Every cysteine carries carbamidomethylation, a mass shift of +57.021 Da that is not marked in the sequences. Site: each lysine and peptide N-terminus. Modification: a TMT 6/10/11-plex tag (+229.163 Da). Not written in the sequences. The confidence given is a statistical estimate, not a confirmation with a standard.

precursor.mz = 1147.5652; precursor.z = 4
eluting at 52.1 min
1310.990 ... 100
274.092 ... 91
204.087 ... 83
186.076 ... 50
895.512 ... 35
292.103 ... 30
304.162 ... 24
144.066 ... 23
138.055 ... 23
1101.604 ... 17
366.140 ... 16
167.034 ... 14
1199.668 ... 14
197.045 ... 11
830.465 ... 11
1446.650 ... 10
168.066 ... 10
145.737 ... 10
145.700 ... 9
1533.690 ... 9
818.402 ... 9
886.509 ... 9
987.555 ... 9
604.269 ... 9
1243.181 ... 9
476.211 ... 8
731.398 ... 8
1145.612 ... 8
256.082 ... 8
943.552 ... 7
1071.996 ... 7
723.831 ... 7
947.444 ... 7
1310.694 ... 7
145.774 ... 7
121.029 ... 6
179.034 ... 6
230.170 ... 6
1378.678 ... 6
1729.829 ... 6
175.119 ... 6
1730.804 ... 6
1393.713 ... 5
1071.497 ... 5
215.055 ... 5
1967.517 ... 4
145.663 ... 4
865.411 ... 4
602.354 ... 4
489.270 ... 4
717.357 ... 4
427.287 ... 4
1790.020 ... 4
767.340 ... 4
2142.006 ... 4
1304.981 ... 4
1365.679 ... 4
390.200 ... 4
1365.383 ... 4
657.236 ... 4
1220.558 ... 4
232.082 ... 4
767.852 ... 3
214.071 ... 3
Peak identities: nothing assigned
ID: unidentified
Observed mass: 4586.232 Da

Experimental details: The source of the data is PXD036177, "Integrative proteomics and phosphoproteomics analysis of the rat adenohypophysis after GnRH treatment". Taxon: Rattus norvegicus. Experimental condition: material: adenohypophysis; multiplexed conditions: negative control and GnRH (gonadorelin) treated. Proteins were proteolysed with trypsin. Fragmentation was carried out by HCD, with Q Exactive HF as the instrument.